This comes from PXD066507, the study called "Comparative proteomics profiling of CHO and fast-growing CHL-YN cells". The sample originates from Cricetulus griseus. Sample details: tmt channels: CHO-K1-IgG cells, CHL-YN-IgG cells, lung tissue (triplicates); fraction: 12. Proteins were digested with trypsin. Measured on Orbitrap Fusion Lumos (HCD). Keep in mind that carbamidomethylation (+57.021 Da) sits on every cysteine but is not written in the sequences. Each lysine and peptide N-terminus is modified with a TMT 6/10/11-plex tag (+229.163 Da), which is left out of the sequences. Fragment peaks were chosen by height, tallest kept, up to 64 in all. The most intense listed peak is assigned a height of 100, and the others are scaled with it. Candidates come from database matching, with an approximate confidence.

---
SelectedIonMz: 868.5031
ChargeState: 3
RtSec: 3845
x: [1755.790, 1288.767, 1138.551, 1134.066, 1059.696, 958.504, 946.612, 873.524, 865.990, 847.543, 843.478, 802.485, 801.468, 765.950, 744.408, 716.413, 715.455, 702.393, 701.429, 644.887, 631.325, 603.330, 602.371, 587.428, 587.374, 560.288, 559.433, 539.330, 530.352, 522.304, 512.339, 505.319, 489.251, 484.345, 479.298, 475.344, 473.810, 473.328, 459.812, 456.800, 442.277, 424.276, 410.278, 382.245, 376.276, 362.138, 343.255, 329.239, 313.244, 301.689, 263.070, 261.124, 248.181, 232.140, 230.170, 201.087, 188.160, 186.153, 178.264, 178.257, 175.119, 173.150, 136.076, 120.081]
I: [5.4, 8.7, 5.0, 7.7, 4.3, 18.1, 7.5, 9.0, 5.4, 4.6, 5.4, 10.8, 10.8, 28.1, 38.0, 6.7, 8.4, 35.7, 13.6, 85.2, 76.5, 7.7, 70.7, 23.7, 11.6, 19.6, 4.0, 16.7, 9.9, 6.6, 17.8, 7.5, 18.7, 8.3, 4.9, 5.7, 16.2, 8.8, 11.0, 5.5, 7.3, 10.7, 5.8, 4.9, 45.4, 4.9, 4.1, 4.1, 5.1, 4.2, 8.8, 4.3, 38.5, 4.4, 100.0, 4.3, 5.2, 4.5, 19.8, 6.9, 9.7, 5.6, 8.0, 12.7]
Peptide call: KPYVLNDLEAEASLPEK, probability 99%
Mods: only the fixed ones; Monoisotopic mass: 2602.4827 Da; Precursor error: +1.8 ppm; Matched intensity: 52%; From protein: Nucleolar protein 16 (Nop16, G3H196); Location: 90-106; Species: Cricetulus griseus; Residues the ladder does not order: P2-Y3
Explained peaks: y1 +K 376.276 | y2 +E 505.319 | y3 +P 602.371 | y3 2+ 301.689 | y4 +L 715.455 | y5 +S 802.485 | y6 +A 873.524 | b1 +K 587.428 | b3 +PY 847.543 | b3 2+ 424.276 | b4 +V 946.612 | b4 2+ 473.810 | b5 +L 1059.696 | b5 2+ 530.352 | b6 2+ +N 587.374 | b7 +D 1288.767 | b7 2+ 644.887 | b8 2+ +L 701.429 | b9 2+ +E 765.950 | b10 2+ +A 801.468 | b11 2+ +E 865.990 | a1 559.433 | EA internal 201.087 | PY internal 261.124 | Imm-Y 136.076 | whole tag 230.170